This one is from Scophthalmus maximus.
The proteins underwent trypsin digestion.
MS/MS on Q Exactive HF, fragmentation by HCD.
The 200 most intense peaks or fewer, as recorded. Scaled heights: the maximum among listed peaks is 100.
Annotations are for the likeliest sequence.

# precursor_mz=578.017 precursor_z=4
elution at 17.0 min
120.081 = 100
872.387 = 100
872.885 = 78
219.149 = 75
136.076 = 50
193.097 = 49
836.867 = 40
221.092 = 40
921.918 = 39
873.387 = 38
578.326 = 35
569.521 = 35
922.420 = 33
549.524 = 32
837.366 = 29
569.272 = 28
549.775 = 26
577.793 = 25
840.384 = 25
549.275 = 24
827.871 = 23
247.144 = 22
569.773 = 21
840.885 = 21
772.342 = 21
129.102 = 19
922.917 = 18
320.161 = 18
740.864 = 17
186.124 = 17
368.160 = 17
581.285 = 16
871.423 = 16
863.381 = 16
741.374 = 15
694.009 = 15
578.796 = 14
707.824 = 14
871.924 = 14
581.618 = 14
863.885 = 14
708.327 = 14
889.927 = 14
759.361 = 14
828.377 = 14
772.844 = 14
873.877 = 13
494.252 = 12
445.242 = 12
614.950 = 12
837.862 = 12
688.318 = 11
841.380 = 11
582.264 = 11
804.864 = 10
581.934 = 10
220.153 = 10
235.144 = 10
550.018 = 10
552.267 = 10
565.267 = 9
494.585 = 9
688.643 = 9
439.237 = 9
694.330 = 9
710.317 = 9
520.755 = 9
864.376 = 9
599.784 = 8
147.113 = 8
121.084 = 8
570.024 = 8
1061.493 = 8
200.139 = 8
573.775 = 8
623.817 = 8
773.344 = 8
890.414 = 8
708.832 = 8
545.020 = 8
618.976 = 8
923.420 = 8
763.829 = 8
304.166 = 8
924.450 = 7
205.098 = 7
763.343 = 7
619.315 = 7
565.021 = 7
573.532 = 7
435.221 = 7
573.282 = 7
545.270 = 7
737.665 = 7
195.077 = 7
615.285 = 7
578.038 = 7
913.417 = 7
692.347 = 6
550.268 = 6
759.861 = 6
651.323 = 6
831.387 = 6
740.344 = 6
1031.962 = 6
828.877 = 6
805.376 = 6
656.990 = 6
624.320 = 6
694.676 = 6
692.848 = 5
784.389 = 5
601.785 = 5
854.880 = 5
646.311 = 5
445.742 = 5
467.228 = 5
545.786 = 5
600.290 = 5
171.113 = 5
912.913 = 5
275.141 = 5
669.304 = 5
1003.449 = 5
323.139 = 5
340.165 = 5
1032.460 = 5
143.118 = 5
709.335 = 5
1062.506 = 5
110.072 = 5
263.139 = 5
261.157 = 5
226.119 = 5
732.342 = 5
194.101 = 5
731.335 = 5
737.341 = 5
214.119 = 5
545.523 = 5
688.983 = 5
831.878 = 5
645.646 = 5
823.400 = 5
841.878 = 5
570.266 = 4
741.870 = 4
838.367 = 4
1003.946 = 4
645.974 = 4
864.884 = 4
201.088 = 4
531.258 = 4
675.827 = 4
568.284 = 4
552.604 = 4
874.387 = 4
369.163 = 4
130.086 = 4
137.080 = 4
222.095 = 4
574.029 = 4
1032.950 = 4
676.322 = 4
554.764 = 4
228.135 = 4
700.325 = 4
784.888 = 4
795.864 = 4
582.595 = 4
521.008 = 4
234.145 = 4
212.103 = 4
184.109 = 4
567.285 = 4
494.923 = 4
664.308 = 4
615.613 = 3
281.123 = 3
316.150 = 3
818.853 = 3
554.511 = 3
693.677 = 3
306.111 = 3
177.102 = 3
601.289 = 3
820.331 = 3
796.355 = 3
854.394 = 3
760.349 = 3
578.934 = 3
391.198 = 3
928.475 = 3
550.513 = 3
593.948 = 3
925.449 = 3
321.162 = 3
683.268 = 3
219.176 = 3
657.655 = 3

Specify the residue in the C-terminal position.
Residue: lysine (K).

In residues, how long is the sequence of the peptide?
Residues: 20.

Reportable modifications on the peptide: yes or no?
Yes, record oxidation on M16.

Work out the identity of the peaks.
110.072 Imm-H, 120.081 Imm-F, 121.084 Imm-F 13C, 129.102 y1-H2O+, 130.086 y1-NH3+, 136.076 Imm-Y, 137.080 Imm-Y 13C, 143.118 int. VA-CO, 147.113 y1+, 171.113 int. VA, 177.102 int. FG-CO, 193.097 int. GY-CO, 194.101 int. GY-CO 13C, 201.088 int. AE, 205.098 int. FG, 219.149 a2+, 220.153 a2+ 13C, 221.092 int. GY, 222.095 int. GY 13C, 235.144 int. YV-CO, 247.144 b2+, 261.157 y2+, 263.139 int. YV, 304.166 b3+, 320.161 int. GYV, 321.162 int. GYV 13C, 368.160 int. FGY, 369.163 int. FGY 13C, 391.198 int. GYVA, 435.221 y4+, 439.237 a4+, 467.228 b4+, 531.258 y9++, 581.934 y15+++, 582.264 y15+++ 13C, 582.595 y15+++ 13C2, 599.784 y10++, 600.290 y10++ 13C, 614.950 y16+++, 615.285 y16+++ 13C, 664.308 y11++, 669.304 y17+++, 675.827 y12-CH4SO++, 688.318 y18+++, 707.824 y12++, 708.327 y12++ 13C, 708.832 y12++ 13C2, 709.335 y12++ 13C3, 710.317 y6+, 737.341 y19+++, 740.344 y13-CH4SO++, 763.343 y13-H2O++, 763.829 y13-NH3++, 772.342 y13++, 772.844 y13++ 13C, 773.344 y13++ 13C2, 804.864 y14-CH4SO++, 823.400 y7+, 827.871 y14-H2O++, 828.377 y14-H2O++ 13C, 828.877 y14-H2O++ 13C2, 836.867 y14++, 837.366 y14++ 13C, 837.862 y14++ 13C2, 838.367 y14++ 13C3, 840.384 y15-CH4SO++, 840.885 y15-CH4SO++ 13C, 841.380 y15-CH4SO++ 13C2, 841.878 y15-CH4SO++ 13C3, 863.381 y15-H2O++, 863.885 y15-H2O++ 13C, 872.387 y15++, 872.885 y15++ 13C, 873.387 y15++ 13C2, 889.927 y16-CH4SO++, 912.913 y16-H2O++, 913.417 y16-NH3++, 921.918 y16++, 922.420 y16++ 13C, 922.917 y16++ 13C2, 923.420 y16++ 13C3, 924.450 y8+, 925.449 y8+ 13C, 1003.449 y17++, 1003.946 y17++ 13C, 1031.962 y18++, 1032.460 y18++ 13C, 1061.493 y9+

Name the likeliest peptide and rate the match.
VFGYVAEESEHHTLQM(ox)SSNK
Reliability: almost certain

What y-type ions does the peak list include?
y1, y2, y4, y6, y7, y8, y9, y10, y11, y12, y13, y14, y15, y16, y17, y18 and y19.